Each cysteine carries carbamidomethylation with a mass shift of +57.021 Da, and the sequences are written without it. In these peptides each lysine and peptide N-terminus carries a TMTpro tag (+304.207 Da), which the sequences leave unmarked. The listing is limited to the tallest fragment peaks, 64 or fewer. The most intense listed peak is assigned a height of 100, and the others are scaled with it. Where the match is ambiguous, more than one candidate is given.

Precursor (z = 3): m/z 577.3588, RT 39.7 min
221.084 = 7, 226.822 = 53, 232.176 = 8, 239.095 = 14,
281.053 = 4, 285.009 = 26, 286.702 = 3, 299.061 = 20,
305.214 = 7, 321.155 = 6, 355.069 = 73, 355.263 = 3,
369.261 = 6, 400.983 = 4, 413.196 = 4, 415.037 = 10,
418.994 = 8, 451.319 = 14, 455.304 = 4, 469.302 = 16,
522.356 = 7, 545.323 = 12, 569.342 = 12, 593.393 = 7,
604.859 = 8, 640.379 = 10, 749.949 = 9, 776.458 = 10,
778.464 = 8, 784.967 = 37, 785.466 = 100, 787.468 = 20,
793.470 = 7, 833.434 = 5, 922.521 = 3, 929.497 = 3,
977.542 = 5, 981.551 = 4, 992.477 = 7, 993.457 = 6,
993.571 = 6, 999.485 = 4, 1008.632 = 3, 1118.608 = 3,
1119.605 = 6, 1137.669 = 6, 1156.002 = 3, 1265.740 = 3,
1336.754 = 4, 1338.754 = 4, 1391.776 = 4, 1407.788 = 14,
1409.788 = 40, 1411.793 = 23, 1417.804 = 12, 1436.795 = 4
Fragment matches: 305.214 = intact tag, 369.261 = b1^2+, 451.319 = y1, 469.302 = b3^2+, 522.356 = y2, 569.342 = b5^2+, 593.393 = y3, 604.859 = b6^2+, 640.379 = b7^2+, 793.470 = y5, 922.521 = y6, 1008.632 = b4, 1137.669 = b5
Potential peptides:
  KAEAEAAK - 99%
PTMs: only the fixed ones
Elemental formula: C58[13C]21H135N13[15N]6O22
Calculated mass: 1729.0556 Da
Intensity explained: 15%
Order not fixed by the main ion series: none

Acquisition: Digestion of the proteins employed trypsin. Tandem mass spectra were obtained on Orbitrap Fusion Lumos.